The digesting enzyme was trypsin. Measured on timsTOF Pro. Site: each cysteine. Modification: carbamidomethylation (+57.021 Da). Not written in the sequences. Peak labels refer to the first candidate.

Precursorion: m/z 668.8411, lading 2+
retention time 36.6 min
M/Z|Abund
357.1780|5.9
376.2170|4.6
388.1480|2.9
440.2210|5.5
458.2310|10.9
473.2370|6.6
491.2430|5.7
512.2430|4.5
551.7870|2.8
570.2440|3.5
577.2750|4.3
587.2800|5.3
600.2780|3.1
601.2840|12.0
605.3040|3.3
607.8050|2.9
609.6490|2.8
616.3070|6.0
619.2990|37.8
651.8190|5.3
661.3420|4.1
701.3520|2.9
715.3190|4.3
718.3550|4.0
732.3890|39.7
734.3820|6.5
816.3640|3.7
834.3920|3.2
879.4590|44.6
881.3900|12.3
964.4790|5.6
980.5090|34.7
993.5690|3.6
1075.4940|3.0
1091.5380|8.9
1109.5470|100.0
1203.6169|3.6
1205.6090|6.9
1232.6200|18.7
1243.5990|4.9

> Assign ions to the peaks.
b3+ at 357.1780, y3+ at 376.2170, b4-H2O+ at 440.2210, b4+ at 458.2310, y4-H2O+ at 473.2370, y4+ at 491.2430, b5-H2O+ at 587.2800, y5-H2O+ at 601.2840, b5+ at 605.3040, y5+ at 619.2990, b6-NH3+ at 701.3520, y6+ at 732.3890, y7+ at 879.4590, y8+ at 980.5090, y9-H2O+ at 1091.5380, y9+ at 1109.5470, y10-NH3+ at 1205.6090

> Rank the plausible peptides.
NIETFLQDTQK
How sure: 99%
Close rivals: none found

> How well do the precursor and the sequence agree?
We calculate m/z 668.8408, so the error is +0.5 ppm.